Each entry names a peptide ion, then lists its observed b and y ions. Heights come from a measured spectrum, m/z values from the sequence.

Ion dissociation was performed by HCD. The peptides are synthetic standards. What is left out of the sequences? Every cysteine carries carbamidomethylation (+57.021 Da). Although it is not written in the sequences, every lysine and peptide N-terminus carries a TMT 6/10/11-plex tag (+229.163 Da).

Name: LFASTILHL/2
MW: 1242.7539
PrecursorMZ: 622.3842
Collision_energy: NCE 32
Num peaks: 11
269.161 100 y2
343.254 6 b1
382.245 12 y3
490.323 8 b2
495.329 1 y4
556.837 36 b8++
561.360 17 b3
648.392 5 b4
749.440 31 b5
862.524 63 b6
975.608 87 b7

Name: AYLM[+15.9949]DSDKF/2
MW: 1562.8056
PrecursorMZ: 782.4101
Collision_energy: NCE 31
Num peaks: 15
301.207 44 b1
464.271 47 b2
523.344 100 y2
577.355 36 b3
638.371 8 y3
699.871 12 b8++
724.390 7 b4
725.403 62 y4
839.417 15 b5
840.430 22 y5
926.449 2 b6
987.465 6 y6
1041.476 17 b7
1100.550 6 y7
1263.613 7 y8

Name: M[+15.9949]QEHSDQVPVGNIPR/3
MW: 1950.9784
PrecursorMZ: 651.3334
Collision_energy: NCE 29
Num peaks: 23
272.172 3 y2
376.724 19 y7++
386.186 7 b4++
429.702 7 b5++
487.216 18 b6++
551.245 74 b7++
556.320 8 y5
600.779 60 b8++
634.307 3 b3
649.306 2 b9++
655.389 4 y6
659.847 2 y12++
752.441 100 y7
771.366 3 b4
784.372 2 b12++
840.914 2 b13++
851.510 6 y8
973.425 2 b6
979.568 4 y9
1094.595 4 y10
1101.483 1 b7
1181.627 4 y11
1200.552 6 b8

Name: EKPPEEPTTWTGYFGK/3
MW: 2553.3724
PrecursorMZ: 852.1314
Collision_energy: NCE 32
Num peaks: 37
290.686 1 y3++
358.739 18 b2++
359.213 10 b1
372.218 1 y4++
376.276 17 y1
407.265 7 b3++
433.297 60 y2
520.313 44 b5++
544.292 2 y7++
580.366 65 y3
584.834 100 b6++
633.361 22 b7++
683.885 42 b8++
693.866 8 y10++
716.471 30 b2
734.408 64 b9++
743.429 27 y4
800.450 89 y5
827.448 19 b10++
877.972 20 b11++
901.498 69 y6
906.483 17 b12++
919.962 11 y14++
988.014 8 b13++
1039.619 9 b5
1061.548 3 b14++
1087.577 22 y7
1090.059 1 b15++
1098.591 4 y15++
1168.661 24 b6
1188.625 10 y8
1289.673 4 y9
1366.762 3 b8
1386.725 13 y10
1467.810 4 b9
1515.768 2 y11
1838.916 2 y14

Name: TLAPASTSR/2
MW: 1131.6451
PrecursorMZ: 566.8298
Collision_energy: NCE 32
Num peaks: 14
175.119 51 y1
262.151 4 y2
331.218 40 b1
444.302 34 b2
450.231 4 y4
515.339 100 b3
612.392 5 b4
618.321 54 y6
683.429 38 b5
689.358 41 y7
770.461 27 b6
802.442 49 y8
871.509 16 b7
958.541 23 b8

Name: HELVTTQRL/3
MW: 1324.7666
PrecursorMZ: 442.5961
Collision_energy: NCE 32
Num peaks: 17
132.102 3 y1
184.118 5 b1++
248.639 34 b2++
288.203 2 y2
305.182 33 b3++
309.682 1 y5++
354.716 2 b4++
367.229 38 b1
405.240 4 b5++
416.262 13 y3
496.272 97 b2
517.309 32 y4
609.356 57 b3
618.357 100 y5
708.424 7 b4
717.425 33 y6
830.509 4 y7

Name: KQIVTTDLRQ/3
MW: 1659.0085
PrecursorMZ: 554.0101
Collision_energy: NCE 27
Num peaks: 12
147.076 2 y1
294.218 3 b1++
358.247 4 b2++
414.789 7 b3++
416.262 61 y3
464.323 7 b4++
514.847 2 b5++
565.371 2 b6++
622.884 100 b7++
679.426 2 b8++
733.384 2 y6
832.452 2 y7